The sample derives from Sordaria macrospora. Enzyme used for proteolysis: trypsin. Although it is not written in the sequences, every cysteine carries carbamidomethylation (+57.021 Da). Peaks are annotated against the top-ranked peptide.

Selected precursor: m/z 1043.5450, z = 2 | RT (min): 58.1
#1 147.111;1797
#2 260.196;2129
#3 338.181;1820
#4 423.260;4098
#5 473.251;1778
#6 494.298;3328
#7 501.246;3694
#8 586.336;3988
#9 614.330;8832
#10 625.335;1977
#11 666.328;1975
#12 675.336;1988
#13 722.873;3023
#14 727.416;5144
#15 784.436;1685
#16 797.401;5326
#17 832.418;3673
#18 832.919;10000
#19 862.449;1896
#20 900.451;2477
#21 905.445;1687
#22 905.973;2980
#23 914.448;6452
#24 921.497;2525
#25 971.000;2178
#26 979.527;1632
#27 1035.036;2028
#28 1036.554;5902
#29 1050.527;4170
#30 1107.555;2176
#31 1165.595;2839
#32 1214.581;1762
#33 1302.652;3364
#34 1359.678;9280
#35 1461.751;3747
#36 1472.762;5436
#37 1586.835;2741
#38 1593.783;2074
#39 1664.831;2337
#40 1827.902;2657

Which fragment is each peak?
147.11 y1; 260.20 y2; 423.26 y3; 494.30 y4; 625.34 y5; 979.53 y9; 1036.55 y10; 1165.60 y11; 1302.65 y12; 1359.68 y13; 1472.76 y14; 501.25 b4; 614.33 b5; 727.42 b6; 784.44 b7; 921.50 b8; 1050.53 b9; 1107.56 b10; 1461.75 b14; 832.42 b16++; 473.25 a4; 586.34 a5; 1035.04 prec-NH3++; 338.18 int. LSH

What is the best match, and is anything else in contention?
YLSHLIGHEGPGSIMAYIK
Confidence in the match: high

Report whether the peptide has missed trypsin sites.
None were missed.

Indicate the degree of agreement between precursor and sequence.
Taking 1043.5431 as the calculated m/z, the error equals +1.8 ppm.

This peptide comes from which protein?
Uncharacterized protein (SMACR_12071, A0A8S8ZY69), residues 512 to 530.